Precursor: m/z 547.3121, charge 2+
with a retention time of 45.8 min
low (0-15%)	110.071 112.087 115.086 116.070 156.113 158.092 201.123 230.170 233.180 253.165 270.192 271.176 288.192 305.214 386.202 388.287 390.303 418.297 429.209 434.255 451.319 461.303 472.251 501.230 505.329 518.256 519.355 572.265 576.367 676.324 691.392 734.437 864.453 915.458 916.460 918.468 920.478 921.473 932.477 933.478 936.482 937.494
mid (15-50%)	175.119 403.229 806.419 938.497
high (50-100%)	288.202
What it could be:
1. [TMTpro]-LSADDIR, 0.65
2. [TMTpro]-LSADDLR, 0.30
Mass alone cannot separate the I and L versions.
Observed mass: 1092.610 Da
Fragment assignments (best match):
| m/z | ion |
|---|---|
| 175.119 | y1 |
| 288.202 | y2 |
| 403.229 | y3 |
| 518.256 | y4 |
| 676.324 | y6 |
| 418.297 | b1 |
| 505.329 | b2 |
| 576.367 | b3 |
| 691.392 | b4 |
| 806.419 | b5 |
| 158.092 | y1-NH3 |
| 270.192 | y2-H2O |
| 271.176 | y2-NH3 |
| 386.202 | y3-NH3 |
| 501.230 | y4-NH3 |
| 572.265 | y5-NH3 |
| 390.303 | a1 |
| 112.087 | imm. R-NH3 |
| 305.214 | intact tag |

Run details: The origin of the sample is Homo sapiens. Digested with trypsin. Fragment spectra were generated by HCD and measured on Orbitrap Exploris 480.